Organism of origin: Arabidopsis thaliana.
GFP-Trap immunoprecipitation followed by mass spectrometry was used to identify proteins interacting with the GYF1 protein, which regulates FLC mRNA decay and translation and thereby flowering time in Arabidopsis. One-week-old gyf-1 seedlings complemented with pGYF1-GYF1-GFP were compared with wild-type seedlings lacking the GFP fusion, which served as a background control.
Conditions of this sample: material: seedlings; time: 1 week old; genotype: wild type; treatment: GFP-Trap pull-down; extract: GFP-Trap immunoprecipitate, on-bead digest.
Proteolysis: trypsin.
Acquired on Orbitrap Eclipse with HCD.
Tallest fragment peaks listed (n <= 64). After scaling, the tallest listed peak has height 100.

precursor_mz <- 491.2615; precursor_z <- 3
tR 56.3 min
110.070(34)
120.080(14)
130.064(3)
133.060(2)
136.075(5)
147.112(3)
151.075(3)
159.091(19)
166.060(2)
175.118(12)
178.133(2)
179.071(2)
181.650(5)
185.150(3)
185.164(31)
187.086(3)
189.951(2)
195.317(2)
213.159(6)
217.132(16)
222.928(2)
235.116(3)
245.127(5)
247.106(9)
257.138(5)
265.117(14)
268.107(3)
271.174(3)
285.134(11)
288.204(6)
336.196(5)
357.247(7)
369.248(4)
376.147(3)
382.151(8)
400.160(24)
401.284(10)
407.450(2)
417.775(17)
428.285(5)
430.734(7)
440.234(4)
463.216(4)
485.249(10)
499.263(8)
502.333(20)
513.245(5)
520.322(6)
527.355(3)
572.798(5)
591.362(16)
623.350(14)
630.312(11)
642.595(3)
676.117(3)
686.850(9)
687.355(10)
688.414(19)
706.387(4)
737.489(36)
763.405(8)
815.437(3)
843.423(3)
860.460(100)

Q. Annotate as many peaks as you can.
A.
y1: 175.118
y4: 520.322
y5: 591.362
y6: 706.387
y7: 763.405
y8: 860.460
y8^2: 430.734
y9^2: 499.263
y10^2: 572.798
y11^2: 630.312
y12^2: 686.850
b2: 213.159
y8-NH3: 843.423
a2: 185.164
int. FH-CO: 257.138
int. FH: 285.134
int. DFH: 400.160
int. LDFH: 513.245
H immonium: 110.070
F immonium: 120.080
y12^2 13C: 687.355

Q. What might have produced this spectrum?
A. VLDFHPGDAFVVR
Conf.: 99%

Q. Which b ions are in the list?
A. b2.